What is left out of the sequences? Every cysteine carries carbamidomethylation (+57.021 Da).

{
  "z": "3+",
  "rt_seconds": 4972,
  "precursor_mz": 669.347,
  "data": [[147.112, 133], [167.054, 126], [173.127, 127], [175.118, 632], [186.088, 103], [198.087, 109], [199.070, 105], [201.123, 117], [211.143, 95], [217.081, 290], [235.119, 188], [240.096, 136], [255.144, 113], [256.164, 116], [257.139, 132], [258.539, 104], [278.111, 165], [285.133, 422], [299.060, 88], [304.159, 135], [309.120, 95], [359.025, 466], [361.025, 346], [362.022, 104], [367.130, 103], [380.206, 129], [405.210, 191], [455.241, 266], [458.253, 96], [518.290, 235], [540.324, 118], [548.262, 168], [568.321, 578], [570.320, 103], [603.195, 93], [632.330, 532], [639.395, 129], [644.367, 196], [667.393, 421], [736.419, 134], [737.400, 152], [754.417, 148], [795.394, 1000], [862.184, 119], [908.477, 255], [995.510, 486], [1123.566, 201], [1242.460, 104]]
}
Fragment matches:
| m/z | ion |
|---|---|
| 173.127 | internal SL-CO |
| 175.118 | y(1) |
| 199.070 | internal SE-H2O |
| 201.123 | internal SL |
| 217.081 | internal SE |
| 257.139 | a(2) |
| 278.111 | internal YN |
| 285.133 | b(2) |
| 304.159 | y(2) |
| 380.206 | b(3)-H2O |
| 405.210 | y(3) |
| 455.241 | b(4) |
| 518.290 | y(4) |
| 540.324 | a(5) |
| 568.321 | b(5) |
| 632.330 | y(5) |
| 639.395 | a(6) |
| 667.393 | b(6) |
| 754.417 | b(7) |
| 795.394 | y(6) |
| 908.477 | y(7) |
| 995.510 | y(8) |
| 1123.566 | y(9) |
Rank 1: HFLGLVSEQSLYNLTER 99%
Mods: none; Intensity explained: 65%; Cleavages seen: 14 of 16; Protein match: Putative Aldo-keto reductase (NITMOv2_2276, A0A0K2GDJ8); Stretches of unproven order: H1-F2, L3-G4

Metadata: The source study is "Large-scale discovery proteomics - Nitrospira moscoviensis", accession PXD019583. The sample analysed here came from Nitrospira moscoviensis. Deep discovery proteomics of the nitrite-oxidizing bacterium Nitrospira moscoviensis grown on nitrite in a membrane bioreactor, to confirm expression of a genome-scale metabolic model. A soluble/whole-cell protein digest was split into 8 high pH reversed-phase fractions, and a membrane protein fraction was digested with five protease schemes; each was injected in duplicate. Sample conditions: run type: fraction series; strain: M-1; genome: NZ_CP011801.1; material: cells; medium: NOB mineral salts medium with nitrite; setting: membrane bioreactor, steady state; extract: soluble protein fraction, high pH reversed-phase fractionated; fraction: high pH fraction 8. The proteins were cleaved with trypsin. Acquired on Q Exactive.